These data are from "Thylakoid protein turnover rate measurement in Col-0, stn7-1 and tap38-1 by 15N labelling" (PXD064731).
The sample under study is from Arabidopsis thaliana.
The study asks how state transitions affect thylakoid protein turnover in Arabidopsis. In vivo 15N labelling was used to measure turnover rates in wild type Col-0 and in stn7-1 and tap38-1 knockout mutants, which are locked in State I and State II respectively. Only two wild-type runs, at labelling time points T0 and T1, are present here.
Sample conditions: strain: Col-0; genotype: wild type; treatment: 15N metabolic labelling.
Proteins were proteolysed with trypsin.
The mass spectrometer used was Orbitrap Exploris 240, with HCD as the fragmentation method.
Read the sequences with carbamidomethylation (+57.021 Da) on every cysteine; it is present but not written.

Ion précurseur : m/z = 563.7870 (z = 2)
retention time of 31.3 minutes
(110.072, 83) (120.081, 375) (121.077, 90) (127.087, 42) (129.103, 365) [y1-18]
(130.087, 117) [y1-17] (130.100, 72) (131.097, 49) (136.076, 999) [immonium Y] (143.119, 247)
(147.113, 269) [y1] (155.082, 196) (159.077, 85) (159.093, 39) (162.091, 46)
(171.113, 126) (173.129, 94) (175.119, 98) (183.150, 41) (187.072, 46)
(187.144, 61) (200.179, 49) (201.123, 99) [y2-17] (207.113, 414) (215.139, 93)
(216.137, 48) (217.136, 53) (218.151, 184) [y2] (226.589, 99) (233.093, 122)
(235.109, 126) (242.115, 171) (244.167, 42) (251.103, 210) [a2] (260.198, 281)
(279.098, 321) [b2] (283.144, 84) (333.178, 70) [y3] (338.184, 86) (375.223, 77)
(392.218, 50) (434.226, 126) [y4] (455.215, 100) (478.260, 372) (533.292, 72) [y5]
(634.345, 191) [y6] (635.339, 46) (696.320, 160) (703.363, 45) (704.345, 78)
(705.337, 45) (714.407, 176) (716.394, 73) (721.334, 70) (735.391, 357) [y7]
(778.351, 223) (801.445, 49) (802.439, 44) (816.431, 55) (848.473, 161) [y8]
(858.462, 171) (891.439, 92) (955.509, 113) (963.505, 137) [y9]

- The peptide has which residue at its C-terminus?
  The residue is lysine (K).

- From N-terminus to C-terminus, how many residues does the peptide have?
  10 residues in total.

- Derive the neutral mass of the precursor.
  By the relation M = (m/z − 1.00728) × 2, M is 1125.559 Da.

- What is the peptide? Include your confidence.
  YDITTVTDAK, probability 0.99

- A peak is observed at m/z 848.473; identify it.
  mz=848.473; ion=y8; description=the last 8 residues (ITTVTDAK), charge 1+

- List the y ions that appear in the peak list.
  y1, y2, y3, y4, y5, y6, y7, y8 and y9.

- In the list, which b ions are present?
  b2.

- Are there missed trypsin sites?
  Missed sites: 0.